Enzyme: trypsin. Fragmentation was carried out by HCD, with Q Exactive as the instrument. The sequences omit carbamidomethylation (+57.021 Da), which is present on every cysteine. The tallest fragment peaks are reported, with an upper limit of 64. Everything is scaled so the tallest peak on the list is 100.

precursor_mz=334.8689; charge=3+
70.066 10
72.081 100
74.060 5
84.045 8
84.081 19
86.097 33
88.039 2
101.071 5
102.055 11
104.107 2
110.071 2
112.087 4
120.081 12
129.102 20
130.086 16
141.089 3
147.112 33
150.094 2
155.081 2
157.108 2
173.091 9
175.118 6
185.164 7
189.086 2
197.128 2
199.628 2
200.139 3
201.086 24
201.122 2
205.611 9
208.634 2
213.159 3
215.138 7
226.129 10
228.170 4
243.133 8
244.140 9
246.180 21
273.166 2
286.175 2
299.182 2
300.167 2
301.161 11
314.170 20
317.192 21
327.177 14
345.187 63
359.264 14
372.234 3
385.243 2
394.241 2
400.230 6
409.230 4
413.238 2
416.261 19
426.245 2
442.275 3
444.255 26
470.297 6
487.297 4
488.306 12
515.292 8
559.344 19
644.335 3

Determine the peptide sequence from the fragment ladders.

Charge 3+ and m/z 334.8689 put the neutral mass of the precursor at 1001.585 Da.

y fragments, read from the C-terminus, starting with one water and one proton (19.018):
y1 147.112: +128.094 = K
y2 246.180: +99.068 = V
y3 359.264: +113.084 = L/I
y4 488.306: +129.042 = maybe E
y5 559.344: +71.038 = A
Difference between MH+ and the last y ion: 443.25 = a gap, left open

Reading from the N-terminal end, the b series starts at a proton (1.007):
b2 244.140: +243.133 = a mass that would fit D + K, or R + S
b3 345.187: +101.047 = T
b4 444.255: +99.068 = V
b5 515.292: +71.037 = A
b6 644.335: +129.043 = maybe E
Step from the final b ion to the whole peptide (MH+ - H2O): 340.25 = a gap, left open

These steps get as far as [243.133]TVA[129.043]LVK, leaving the gaps open. L = Leu or Ile.

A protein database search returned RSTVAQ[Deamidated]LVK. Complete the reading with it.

243.133 = RS (calculated 243.133)
129.043 = Q[Deamidated] (calculated 129.043)
Its calculated mass is 1001.587 Da, and the precursor gives 1001.585.

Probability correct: 99%
Fragment ions: V immonium (72.081), b3 (345.187), y1 (147.112), L/I immonium (86.097), b4 (444.255), int AQ[Deamidated] (201.086), a3 (317.192), y2 (246.180), int AQ[Deamidated]L (314.170), y1-H2O (129.102), y5 (559.344), a4 (416.261), K-NH3 immonium (84.081), y1-NH3 (130.086), b3-H2O (327.177), y3 (359.264), y4 (488.306), b2-H2O (226.129), int AQ[Deamidated]-CO (173.091), b2 (244.140), int Q[Deamidated]L (243.133), b5 (515.292), int LV-CO (185.164), int Q[Deamidated]L-CO (215.138), y4-H2O (470.297), y1^2 (74.060), R-NH3 immonium (112.087), a5 (487.297), y2-H2O (228.170), int LV (213.159), b6 (644.335), int TV (201.122), int VAQ[Deamidated]L (413.238), int ST (189.086), b4-H2O (426.245)